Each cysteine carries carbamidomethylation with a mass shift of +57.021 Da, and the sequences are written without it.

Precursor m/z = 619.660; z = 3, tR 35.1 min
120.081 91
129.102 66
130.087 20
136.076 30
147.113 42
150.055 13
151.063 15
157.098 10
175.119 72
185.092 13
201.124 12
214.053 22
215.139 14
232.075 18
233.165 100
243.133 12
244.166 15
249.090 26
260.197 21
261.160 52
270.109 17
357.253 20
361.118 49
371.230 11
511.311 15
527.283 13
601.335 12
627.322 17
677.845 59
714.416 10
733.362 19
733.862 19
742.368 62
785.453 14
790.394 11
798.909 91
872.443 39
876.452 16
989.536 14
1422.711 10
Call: IFIETAEQEREHAKR
ID confidence: very strong
Chemical formula: C80H129N25O26
Explained intensity: 58%
Bonds covered: 8 of 14
Source protein: Rubrerythrin (TDE_0434, Q73QK9)
Protein positions: 45-59
Observed mass: 1855.958 Da
Fragment ions: 175.119 y1 | 511.311 y4 | 527.283 y8++ | 627.322 y10++ | 677.845 y11++ | 798.909 y13++ | 872.443 y14++ | 261.160 b2 | 742.368 b12++ | 790.394 y13-NH3++ | 733.362 b12-H2O++ | 233.165 a2 | 215.139 int(IE-CO) | 243.133 int(IE) | 120.081 F immonium | 733.862 b12-H2O++ 13C

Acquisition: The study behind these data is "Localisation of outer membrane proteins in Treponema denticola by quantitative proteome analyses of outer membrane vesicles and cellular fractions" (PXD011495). Sample species: Treponema denticola ATCC 35405. Sample conditions: strain: ATCC 35405. Cleaved with trypsin. Spectra from Q Exactive, fragmentation method HCD.